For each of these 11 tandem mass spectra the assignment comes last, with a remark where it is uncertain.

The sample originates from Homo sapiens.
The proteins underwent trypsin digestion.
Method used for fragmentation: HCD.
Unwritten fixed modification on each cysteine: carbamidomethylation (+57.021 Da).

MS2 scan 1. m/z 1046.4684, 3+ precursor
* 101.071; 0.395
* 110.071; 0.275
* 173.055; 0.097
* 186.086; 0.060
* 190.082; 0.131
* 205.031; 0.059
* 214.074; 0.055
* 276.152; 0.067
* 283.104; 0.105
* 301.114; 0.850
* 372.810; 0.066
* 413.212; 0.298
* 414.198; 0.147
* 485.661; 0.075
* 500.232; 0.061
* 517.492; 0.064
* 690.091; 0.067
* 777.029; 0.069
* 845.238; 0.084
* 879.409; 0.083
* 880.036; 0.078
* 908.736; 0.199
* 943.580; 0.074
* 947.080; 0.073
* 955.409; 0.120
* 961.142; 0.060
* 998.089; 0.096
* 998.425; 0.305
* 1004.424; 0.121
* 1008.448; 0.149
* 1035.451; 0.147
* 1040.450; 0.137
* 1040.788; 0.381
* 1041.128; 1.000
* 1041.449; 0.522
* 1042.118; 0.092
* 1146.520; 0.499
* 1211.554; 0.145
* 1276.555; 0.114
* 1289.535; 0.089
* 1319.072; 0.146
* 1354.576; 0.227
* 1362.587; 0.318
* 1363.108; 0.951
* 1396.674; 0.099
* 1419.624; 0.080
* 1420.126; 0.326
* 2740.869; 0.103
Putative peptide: N(deam)GQISSEEPKQEEEREQGSDEISHHEK
Assignment confidence: highly likely, 85%
Modified residues: deamidation on N1 | Share of listed intensity explained: 62% | Protein match: Caldesmon (CALD1, Q05682) | Position in protein: 230-256 | Observed mass: 3136.383 Da
Assigned peaks: 276.152 y2 +EK; 413.212 y3 +H; 879.409 y7; 1146.520 y19(2+); 1319.072 y22(2+) +SEE; 1362.587 y23(2+) +S; 173.055 b2 +N(deam)G; 301.114 b3 +Q; 414.198 b4 +I; 1363.108 b24(2+); 283.104 b3-18; 1354.576 b24-17(2+); 1040.450 precursor-18(3+); 1040.788 precursor-17(3+); 186.086 internal GQ; 101.071 immonium Q; 110.071 immonium H; 1041.128 precursor-17(3+)+i

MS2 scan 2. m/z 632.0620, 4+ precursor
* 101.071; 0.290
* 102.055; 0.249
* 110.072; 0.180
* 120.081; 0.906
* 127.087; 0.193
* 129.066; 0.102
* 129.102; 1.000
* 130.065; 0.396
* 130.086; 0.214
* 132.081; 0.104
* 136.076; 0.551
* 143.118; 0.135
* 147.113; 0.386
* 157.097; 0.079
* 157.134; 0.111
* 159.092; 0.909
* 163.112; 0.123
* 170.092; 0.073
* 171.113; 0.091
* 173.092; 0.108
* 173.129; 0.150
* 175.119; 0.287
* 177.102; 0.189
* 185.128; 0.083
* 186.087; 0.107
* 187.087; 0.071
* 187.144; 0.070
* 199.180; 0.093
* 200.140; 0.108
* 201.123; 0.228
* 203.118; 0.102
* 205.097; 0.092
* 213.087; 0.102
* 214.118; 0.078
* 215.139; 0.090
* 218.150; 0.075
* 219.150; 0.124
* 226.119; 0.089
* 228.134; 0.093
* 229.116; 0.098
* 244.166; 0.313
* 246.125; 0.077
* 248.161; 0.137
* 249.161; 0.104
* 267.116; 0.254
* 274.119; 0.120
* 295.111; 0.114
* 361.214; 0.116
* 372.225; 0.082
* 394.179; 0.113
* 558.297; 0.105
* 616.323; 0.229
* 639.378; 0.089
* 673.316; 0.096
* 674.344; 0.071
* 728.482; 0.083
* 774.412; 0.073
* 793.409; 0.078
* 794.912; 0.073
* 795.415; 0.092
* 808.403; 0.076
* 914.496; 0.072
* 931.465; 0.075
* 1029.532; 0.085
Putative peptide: (carb)-M(ox)FVGGLSWDTSKKDLKDYFTK
Assignment confidence: highly likely, 90%
Modified residues: carbamylation on the N-terminus and oxidation on M1 | Share of listed intensity explained: 45% | Protein match: Heterogeneous nuclear ribonucleoprotein A/B (HNRNPAB, Q99729) | Position in protein: 71-91 | Observed mass: 2524.219 Da
Assigned peaks: 147.113 y1 +K; 248.161 y2 +T; 558.297 y4 +YF; 673.316 y5 +D; 914.496 y7 +LK; 1029.532 y8 +D; 794.912 y13(2+); 931.465 y15(2+) +SW; 129.102 y1-18; 130.086 y1-17; 274.119 b2-64; 214.118 internal VGG; 228.134 internal GGL; 372.225 internal KKD; 120.081 immonium F; 136.076 immonium Y; 159.092 immonium W; 795.415 y13(2+)+i

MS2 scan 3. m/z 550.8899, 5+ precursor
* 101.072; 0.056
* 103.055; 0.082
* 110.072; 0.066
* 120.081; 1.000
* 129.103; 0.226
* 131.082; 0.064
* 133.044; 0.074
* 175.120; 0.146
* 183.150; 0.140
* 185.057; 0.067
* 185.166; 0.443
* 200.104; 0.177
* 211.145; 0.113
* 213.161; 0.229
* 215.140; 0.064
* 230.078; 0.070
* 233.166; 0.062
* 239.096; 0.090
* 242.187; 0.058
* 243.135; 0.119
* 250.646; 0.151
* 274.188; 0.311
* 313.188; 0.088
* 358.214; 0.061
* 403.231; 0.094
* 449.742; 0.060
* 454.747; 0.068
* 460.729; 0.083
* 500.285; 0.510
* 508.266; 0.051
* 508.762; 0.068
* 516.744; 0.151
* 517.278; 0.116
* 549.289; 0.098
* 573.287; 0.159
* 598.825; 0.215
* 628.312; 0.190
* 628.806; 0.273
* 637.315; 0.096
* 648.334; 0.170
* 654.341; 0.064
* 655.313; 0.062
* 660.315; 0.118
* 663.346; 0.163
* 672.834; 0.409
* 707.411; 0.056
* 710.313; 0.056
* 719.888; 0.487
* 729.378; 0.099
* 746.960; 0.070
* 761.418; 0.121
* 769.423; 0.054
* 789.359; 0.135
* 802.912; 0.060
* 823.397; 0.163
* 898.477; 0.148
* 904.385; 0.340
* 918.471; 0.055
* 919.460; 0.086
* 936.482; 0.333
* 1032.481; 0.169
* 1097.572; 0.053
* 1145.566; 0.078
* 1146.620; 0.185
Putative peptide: DNTIEHLLPLFLAQLKDECPEVR
Assignment confidence: almost certain, 99%
Modified residues: only the fixed ones | Share of listed intensity explained: 66% | Protein match: Serine/threonine-protein phosphatase 2A 65 kDa regulatory subunit A alpha isoform (PPP2R1A, P30153) | Position in protein: 359-381 | Observed mass: 2749.413 Da
Assigned peaks: 175.120 y1 +R; 274.188 y2 +V; 403.231 y3 +E; 500.285 y4 +P; 250.646 y4(2+); 660.315 y5 +C; 789.359 y6 +E; 904.385 y7 +D; 1032.481 y8 +K; 516.744 y8(2+); 1145.566 y9 +L; 573.287 y9(2+); 637.315 y10(2+) +Q; 672.834 y11(2+) +A; 729.378 y12(2+) +L; 802.912 y13(2+) +F; 230.078 b2 +DN; 710.313 b6; 823.397 b7 +L; 936.482 b8 +L; 1146.620 b10 +PL; 628.312 y10-18(2+); 628.806 y10-17(2+); 918.471 b8-18; 919.460 b8-17; 508.266 b9-18(2+); 508.762 b9-17(2+); 183.150 internal LP-28; 200.104 internal AQ; 211.145 internal LP; 215.140 internal TI; 242.187 internal LK; 243.135 internal IE; 313.188 internal LAQ; 358.214 internal PLF; 101.072 immonium Q; 110.072 immonium H; 120.081 immonium F; 133.044 immonium C(cam)

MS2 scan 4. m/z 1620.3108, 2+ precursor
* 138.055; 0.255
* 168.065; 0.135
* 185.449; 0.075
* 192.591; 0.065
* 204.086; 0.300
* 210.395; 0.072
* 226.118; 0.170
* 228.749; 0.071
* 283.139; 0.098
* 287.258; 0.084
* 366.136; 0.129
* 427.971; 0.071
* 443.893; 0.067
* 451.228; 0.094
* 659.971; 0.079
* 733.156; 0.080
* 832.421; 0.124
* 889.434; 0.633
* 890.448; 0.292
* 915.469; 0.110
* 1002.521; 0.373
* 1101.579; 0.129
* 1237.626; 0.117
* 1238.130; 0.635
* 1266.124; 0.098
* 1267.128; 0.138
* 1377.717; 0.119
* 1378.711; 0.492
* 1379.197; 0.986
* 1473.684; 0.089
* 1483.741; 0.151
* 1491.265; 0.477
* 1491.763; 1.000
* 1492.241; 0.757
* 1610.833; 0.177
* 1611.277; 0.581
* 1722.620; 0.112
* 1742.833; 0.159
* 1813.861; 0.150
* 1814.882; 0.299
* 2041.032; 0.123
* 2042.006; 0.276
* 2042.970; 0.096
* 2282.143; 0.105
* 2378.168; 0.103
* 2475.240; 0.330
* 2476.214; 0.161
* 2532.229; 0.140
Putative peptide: QEPQPQGPPPAAGAVASYDYLVIGGGSGGLASAR as its M+1 isotope
Assignment confidence: about even, 60%
Observed mass: 3238.607 Da (M+1 peak)
Assigned peaks: 832.421 y10; 889.434 y11 +G; 1002.521 y12 +I; 1101.579 y13 +V; 1377.717 y15 +YL; 1742.833 y18 +SYD; 1813.861 y19 +A; 2041.032 y22 +GAV; 1237.626 y27(2+); 1266.124 y28(2+) +G; 1378.711 y30(2+) +PQ; 1491.265 y32(2+) +PQ; 1610.833 precursor-18(2+); 1611.277 precursor-17(2+); 283.139 internal PQG; 451.228 internal PQPQ; 1238.130 y27(2+)+i; 1491.763 y32(2+)+i

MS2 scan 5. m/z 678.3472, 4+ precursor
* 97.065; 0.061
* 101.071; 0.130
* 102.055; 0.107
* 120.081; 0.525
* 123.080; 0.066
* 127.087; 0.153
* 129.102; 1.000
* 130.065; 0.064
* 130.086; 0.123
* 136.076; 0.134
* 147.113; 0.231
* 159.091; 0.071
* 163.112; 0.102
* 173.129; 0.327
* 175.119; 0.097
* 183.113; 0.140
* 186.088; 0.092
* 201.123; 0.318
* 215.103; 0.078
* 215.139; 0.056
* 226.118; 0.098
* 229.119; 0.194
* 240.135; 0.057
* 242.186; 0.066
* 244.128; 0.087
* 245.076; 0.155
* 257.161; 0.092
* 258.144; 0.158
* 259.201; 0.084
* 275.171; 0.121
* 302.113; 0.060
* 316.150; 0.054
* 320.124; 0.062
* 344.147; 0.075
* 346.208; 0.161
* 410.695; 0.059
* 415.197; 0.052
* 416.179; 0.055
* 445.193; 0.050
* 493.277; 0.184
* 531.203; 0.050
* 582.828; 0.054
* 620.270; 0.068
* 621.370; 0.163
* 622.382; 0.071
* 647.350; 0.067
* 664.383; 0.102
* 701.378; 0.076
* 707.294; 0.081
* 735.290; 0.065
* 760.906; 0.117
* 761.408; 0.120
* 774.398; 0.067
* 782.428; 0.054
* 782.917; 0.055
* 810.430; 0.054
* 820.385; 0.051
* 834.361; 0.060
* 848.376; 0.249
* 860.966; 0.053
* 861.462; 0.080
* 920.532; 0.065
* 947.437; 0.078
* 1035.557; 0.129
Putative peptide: (carb)-IDGDKDGFVTVDELKDWIKFAQK
Assignment confidence: almost certain, 98%
Modified residues: carbamylation on the N-terminus | Share of listed intensity explained: 67% | Protein match: Calumenin (CALU, O43852) | Position in protein: 80-102 | Observed mass: 2709.360 Da
Assigned peaks: 147.113 y1 +K; 275.171 y2 +Q; 346.208 y3 +A; 493.277 y4 +F; 621.370 y5 +K; 920.532 y7 +WI; 1035.557 y8 +D; 760.906 y12(2+); 860.966 y14(2+) +TV; 344.147 b6(2+); 130.086 y1-17; 257.161 y2-18; 258.144 y2-17; 129.102 a1; 244.128 a2; 173.129 internal VT-28; 183.113 internal VT-18; 201.123 internal VT; 215.103 internal VD; 242.186 internal LK; 245.076 internal DE; 302.113 internal DW; 316.150 internal TVD; 320.124 internal DGF; 415.197 internal DWI; 416.179 internal DGDK; 445.193 internal TVDE; 101.071 immonium Q; 102.055 immonium E; 120.081 immonium F; 159.091 immonium W; 761.408 y12(2+)+i; 861.462 y14(2+)+i

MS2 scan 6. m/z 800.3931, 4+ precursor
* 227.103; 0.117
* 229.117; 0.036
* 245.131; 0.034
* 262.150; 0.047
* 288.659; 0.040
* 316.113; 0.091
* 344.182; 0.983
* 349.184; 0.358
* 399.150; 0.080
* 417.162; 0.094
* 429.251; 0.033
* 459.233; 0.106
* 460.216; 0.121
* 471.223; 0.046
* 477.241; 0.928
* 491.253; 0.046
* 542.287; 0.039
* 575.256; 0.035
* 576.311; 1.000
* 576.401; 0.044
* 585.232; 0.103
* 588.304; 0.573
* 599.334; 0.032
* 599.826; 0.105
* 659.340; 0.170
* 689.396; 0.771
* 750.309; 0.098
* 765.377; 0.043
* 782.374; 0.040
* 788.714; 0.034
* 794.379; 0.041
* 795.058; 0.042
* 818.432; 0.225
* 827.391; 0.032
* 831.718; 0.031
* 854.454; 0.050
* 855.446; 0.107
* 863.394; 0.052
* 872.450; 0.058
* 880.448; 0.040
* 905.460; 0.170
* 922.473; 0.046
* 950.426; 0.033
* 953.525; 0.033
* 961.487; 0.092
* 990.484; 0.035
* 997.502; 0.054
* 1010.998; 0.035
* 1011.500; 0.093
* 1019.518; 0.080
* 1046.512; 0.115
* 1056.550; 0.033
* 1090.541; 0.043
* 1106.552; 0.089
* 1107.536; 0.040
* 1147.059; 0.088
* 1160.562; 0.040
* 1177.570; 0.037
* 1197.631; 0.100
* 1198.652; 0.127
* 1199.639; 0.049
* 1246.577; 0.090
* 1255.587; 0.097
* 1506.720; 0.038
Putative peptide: DAETWFLSKTEELNKEVASNSELVQSSR as its M+1 isotope
Assignment confidence: about even, 55%
Also possible: DAETWFLSKTEELN(deam)KEVASNSELVQSSR (less likely, 30%)
Either deamidation, or the instrument picked a heavier isotope.
Protein match: Keratin, type I cytoskeletal 16 (KRT16, P08779) | Position in protein: 303-330 | Observed mass: 3197.543 Da (M+1 peak)
Assigned peaks (best match): 262.150 y2 +SR; 349.184 y3 +S; 477.241 y4 +Q; 576.311 y5 +V; 288.659 y5(2+); 689.396 y6 +L; 818.432 y7 +E; 905.460 y8 +S; 1019.518 y9 +N; 1106.552 y10 +S; 1177.570 y11 +A; 961.487 y25(3+); 316.113 b3 +DAE; 417.162 b4 +T; 750.309 b6 +WF; 863.394 b7 +L; 950.426 b8 +S; 1010.998 b17(2+); 1046.512 b18(2+) +A; 1147.059 b20(2+) +SN; 459.233 y4-18; 460.216 y4-17; 1160.562 y11-17; 872.450 y16-17(2+); 399.150 b4-18; 585.232 b5-18; 1246.577 b22-17(2+); 229.117 internal EV; 1011.500 b17(2+)+i

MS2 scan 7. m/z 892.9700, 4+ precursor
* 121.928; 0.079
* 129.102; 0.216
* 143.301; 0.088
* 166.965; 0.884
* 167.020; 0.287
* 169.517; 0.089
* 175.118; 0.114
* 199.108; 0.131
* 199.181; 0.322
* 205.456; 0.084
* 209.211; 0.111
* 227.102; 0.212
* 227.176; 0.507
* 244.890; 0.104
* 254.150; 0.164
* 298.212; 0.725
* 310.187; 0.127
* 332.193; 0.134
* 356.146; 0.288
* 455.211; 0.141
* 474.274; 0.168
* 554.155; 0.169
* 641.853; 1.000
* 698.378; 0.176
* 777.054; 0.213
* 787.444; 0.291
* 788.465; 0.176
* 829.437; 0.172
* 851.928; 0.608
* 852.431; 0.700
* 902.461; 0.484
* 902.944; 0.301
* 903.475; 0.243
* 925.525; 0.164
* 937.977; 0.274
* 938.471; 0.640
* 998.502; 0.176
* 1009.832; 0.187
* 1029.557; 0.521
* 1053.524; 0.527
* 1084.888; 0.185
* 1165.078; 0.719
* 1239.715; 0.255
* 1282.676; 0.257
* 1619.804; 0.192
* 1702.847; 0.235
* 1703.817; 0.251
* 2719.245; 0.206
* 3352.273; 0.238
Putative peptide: LLALMAQEQKLPEEVATPTTDEEKDSLIAIDR as its M+1 isotope
Assignment confidence: highly likely, 90%
Modified residues: none | Share of listed intensity explained: 44% | Protein match: DNA-directed RNA polymerase I subunit RPA1 (POLR1A, O95602) | Position in protein: 341-372 | Observed mass: 3567.851 Da (M+1 peak)
Assigned peaks: 175.118 y1 +R; 474.274 y4 +AID; 1702.847 y15; 851.928 y15(2+); 902.461 y16(2+) +T; 937.977 y17(2+) +A; 1165.078 y21(2+); 777.054 y21(3+); 227.176 b2 +LL; 298.212 b3 +A; 1239.715 b11; 199.181 a2; 356.146 internal PEE; 455.211 internal PEEV; 852.431 y15(2+)+i; 938.471 y17(2+)+i

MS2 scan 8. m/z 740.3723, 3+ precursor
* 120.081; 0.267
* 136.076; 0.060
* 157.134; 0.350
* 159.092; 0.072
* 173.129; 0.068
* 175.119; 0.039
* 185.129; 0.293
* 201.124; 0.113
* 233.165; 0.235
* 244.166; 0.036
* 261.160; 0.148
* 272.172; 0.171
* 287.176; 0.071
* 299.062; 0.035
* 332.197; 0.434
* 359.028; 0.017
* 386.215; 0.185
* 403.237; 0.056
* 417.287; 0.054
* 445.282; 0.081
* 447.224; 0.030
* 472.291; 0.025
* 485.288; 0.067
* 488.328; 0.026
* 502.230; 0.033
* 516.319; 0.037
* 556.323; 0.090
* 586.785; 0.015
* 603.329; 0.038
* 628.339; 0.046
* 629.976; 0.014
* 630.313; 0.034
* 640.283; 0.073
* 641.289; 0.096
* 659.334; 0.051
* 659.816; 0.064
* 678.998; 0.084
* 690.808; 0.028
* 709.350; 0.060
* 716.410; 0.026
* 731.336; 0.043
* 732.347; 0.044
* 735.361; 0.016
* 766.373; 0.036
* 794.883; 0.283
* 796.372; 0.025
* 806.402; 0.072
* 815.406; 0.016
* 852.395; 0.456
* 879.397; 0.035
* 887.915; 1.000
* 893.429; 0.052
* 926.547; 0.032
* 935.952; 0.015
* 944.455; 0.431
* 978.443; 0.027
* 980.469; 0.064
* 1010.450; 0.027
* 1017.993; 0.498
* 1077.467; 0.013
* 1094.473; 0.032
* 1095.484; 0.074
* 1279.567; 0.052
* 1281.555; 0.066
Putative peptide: AIFLADGNVFTTGFSRMSER
Assignment confidence: highly likely, 90%
Modified residues: none | Share of listed intensity explained: 70% | Protein match: Coronin-1C (CORO1C, Q9ULV4) | Position in protein: 224-243 | Observed mass: 2218.095 Da
Assigned peaks: 175.119 y1 +R; 659.816 y11(2+); 709.350 y12(2+) +V; 766.373 y13(2+) +N; 794.883 y14(2+) +G; 852.395 y15(2+) +D; 887.915 y16(2+) +A; 944.455 y17(2+) +L; 629.976 y17(3+); 1017.993 y18(2+) +F; 678.998 y18(3+); 185.129 b2 +AI; 332.197 b3 +F; 445.282 b4 +L; 516.319 b5 +A; 879.397 y16-17(2+); 935.952 y17-17(2+); 157.134 a2; 417.287 a4; 488.328 a5; 233.165 internal IF-28; 261.160 internal IF; 447.224 internal FLAD; 120.081 immonium F

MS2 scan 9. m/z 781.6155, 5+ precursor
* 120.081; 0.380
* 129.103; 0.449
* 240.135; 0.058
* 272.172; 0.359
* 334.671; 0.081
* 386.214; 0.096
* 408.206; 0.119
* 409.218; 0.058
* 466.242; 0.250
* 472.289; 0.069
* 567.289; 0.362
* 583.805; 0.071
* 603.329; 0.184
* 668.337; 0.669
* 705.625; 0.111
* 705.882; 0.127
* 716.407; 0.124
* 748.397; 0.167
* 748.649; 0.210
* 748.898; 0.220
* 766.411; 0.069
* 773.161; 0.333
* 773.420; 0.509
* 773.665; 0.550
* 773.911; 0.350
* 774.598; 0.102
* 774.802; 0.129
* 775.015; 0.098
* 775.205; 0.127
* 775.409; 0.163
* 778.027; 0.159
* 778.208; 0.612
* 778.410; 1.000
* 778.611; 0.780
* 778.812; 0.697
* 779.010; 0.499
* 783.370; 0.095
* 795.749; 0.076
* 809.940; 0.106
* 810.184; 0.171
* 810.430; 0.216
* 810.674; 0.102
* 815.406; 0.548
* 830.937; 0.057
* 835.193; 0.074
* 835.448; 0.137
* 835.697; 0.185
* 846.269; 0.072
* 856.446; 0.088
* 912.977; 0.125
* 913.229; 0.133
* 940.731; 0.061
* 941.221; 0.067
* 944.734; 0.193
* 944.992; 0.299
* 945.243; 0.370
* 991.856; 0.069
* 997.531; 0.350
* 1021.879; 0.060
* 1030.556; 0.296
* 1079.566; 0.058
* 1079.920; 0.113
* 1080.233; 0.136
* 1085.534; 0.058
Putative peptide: KQEIVAEKEKAHEGARPMRAIFLADGNVFTTGFSR
Assignment confidence: about even, 60%
Observed mass: 3903.041 Da
Assigned peaks: 409.218 y3 +FSR; 466.242 y4 +G; 567.289 y5 +T; 668.337 y6 +T; 334.671 y6(2+); 815.406 y7 +F; 408.206 y7(2+); 1085.534 y10 +GNV; 997.531 b27(3+); 1030.556 b28(3+) +V; 1079.566 b29(3+) +F; 240.135 b2-17; 778.208 precursor-17(5+); 120.081 immonium F; 778.410 precursor-17(5+)+i; 778.611 precursor-17(5+)+2i; 778.812 precursor-17(5+)+3i

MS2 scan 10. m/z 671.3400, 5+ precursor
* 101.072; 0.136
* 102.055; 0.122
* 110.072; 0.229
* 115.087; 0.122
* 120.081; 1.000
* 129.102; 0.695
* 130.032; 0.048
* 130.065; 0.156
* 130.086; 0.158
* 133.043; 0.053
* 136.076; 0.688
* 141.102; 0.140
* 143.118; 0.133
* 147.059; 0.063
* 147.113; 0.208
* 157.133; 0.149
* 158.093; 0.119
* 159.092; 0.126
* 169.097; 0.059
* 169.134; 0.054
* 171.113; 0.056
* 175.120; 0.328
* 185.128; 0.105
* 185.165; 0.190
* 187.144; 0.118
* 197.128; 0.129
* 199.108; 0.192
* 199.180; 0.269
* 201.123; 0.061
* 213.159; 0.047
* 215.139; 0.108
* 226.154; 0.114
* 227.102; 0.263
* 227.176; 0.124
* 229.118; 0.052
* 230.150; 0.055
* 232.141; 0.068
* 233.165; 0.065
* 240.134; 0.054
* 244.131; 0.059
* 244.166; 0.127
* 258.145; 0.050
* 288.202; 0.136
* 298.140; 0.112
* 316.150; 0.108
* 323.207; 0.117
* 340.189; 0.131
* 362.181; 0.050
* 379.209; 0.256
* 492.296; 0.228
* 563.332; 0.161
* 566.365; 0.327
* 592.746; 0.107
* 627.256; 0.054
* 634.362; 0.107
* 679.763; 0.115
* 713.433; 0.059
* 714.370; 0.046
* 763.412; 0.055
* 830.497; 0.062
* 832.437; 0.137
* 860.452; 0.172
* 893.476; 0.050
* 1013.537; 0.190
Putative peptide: LIKDDEYN(deam)PCQGSKFPIKWTAPEAALFGR
Assignment confidence: about even, 50%
Also possible: LIKDDEYNPCQ(deam)GSKFPIKWTAPEAALFGR (less likely, 25%); LIKDDEYNPCQGSKFPIKWTAPEAALFGR as its M+1 isotope (less likely, 15%)
Protein match: Tyrosine-protein kinase Fgr (FGR, P09769) | Position in protein: 406-434 | Observed mass: 3351.664 Da
Assigned peaks (best match): 175.120 y1 +R; 232.141 y2 +G; 379.209 y3 +F; 492.296 y4 +L; 563.332 y5 +A; 634.362 y6 +A; 763.412 y7 +E; 227.176 b2 +LI; 714.370 b6; 158.093 y1-17; 362.181 y3-17; 169.134 b3-18(2+); 199.180 a2; 298.140 internal APE; 101.072 immonium Q; 102.055 immonium E; 120.081 immonium F; 133.043 immonium C(cam); 136.076 immonium Y; 159.092 immonium W

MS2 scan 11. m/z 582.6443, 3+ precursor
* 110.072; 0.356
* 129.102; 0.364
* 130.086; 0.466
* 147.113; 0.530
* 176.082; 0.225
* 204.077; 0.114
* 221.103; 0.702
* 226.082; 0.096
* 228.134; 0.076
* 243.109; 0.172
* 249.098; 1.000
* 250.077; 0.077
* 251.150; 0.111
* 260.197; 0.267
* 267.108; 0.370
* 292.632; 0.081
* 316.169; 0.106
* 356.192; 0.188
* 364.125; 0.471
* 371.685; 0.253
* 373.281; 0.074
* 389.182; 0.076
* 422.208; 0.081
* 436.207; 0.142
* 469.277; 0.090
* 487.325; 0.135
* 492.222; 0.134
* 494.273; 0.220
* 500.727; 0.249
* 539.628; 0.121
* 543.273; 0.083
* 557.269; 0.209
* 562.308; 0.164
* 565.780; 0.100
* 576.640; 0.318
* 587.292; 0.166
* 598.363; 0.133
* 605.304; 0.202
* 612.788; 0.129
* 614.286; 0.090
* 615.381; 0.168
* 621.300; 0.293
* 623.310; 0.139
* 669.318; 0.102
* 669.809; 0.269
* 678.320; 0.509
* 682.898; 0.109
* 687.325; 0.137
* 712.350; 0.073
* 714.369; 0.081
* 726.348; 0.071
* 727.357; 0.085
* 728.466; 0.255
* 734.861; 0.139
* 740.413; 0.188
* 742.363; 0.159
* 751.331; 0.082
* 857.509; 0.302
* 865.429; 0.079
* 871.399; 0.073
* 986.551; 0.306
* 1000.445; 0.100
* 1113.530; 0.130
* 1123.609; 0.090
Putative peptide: EHDKLHEEIQNLIK
Assignment confidence: almost certain, 99%
Modified residues: none | Share of listed intensity explained: 76% | Protein match: Telomeric repeat-binding factor 1 (TERF1, P54274) | Position in protein: 164-177 | Observed mass: 1744.911 Da
Assigned peaks: 147.113 y1 +K; 260.197 y2 +I; 373.281 y3 +L; 487.325 y4 +N; 615.381 y5 +Q; 728.466 y6 +I; 857.509 y7 +E; 986.551 y8 +E; 1123.609 y9 +H; 562.308 y9(2+); 682.898 y11(2+) +KL; 740.413 y12(2+) +D; 539.628 y13(3+) +H; 267.108 b2 +EH; 623.310 b5 +DKL; 687.325 b11(2+); 129.102 y1-18; 130.086 y1-17; 249.098 b2-18; 364.125 b3-18; 492.222 b4-18; 605.304 b5-18; 742.363 b6-18; 371.685 b6-18(2+); 871.399 b7-18; 436.207 b7-18(2+); 1000.445 b8-18; 500.727 b8-18(2+); 1113.530 b9-18; 557.269 b9-18(2+); 621.300 b10-18(2+); 678.320 b11-18(2+); 734.861 b12-18(2+); 576.640 precursor-18(3+); 228.134 internal NL; 243.109 internal QN; 251.150 internal LH; 356.192 internal IQN; 469.277 internal IQNL; 494.273 internal HDKL; 110.072 immonium H